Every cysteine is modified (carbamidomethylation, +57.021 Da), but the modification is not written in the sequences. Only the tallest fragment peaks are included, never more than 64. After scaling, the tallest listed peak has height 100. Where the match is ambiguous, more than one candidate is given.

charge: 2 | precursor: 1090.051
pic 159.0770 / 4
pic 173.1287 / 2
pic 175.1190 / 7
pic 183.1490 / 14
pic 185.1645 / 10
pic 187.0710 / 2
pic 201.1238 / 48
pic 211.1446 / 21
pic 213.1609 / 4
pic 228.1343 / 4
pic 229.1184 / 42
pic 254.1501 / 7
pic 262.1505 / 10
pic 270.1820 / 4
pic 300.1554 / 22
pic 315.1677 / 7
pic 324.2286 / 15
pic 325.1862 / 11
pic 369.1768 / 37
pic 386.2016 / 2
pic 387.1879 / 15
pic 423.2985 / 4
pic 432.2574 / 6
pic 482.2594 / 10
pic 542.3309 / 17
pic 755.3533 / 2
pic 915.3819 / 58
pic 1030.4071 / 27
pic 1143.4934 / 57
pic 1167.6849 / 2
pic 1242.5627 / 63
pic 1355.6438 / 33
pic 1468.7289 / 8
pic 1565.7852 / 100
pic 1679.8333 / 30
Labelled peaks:
| m/z | ion |
|---|---|
| 175.1190 | y1 |
| 262.1505 | y2 |
| 432.2574 | y4 |
| 755.3533 | y6 |
| 915.3819 | y7 |
| 1030.4071 | y8 |
| 1143.4934 | y9 |
| 1242.5627 | y10 |
| 1355.6438 | y11 |
| 1468.7289 | y12 |
| 1565.7852 | y13 |
| 1679.8333 | y14 |
| 229.1184 | b2 |
| 300.1554 | b3 |
| 387.1879 | b4 |
| 369.1768 | b4-H2O |
| 482.2594 | b5-H2O |
| 201.1238 | a2 |
| 159.0770 | internal AS |
| 183.1490 | internal PL-CO |
| 185.1645 | internal LV-CO |
| 211.1446 | internal PL |
| 213.1609 | internal LV |
| 228.1343 | internal LN |
| 315.1677 | internal SLN |
| 324.2286 | internal PLL |
| 325.1862 | internal LNP |
| 386.2016 | internal ASLN |
| 423.2985 | internal PLLV |
Candidate peptides:
  DIASLNPLLVLDCCYAVSR | near certain, 99%
Mods: only the fixed ones; Matched intensity: 95%; Backbone bonds with an ion: 15 of 18; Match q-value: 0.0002; Order taken from the database: D1-I2, C14-Y15, A16-V17

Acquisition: The sample derives from Arabidopsis thaliana. The study sought candidate interactors of post-Golgi Rab GTPases in Arabidopsis roots. GFP-tagged RAB-A5c, RAB-A2a and RAB-G3f were pulled down with anti-GFP beads from crosslinked microsomes, with untagged wild-type Col-0 plants as control, about three replicates per line. Interactor lists were ranked by comparing the proteomes. Sample details: strain: Col-0; material: roots; treatment: naphthyl acetic acid; dose: 5 µM; time: 3 days after treatment (17 days growth); medium: 0.3x Murashige and Skoog, 1% sucrose, liquid; extract: anti-GFP co-immunoprecipitation of crosslinked microsomes. Digestion: trypsin. MS instrument: Q Exactive.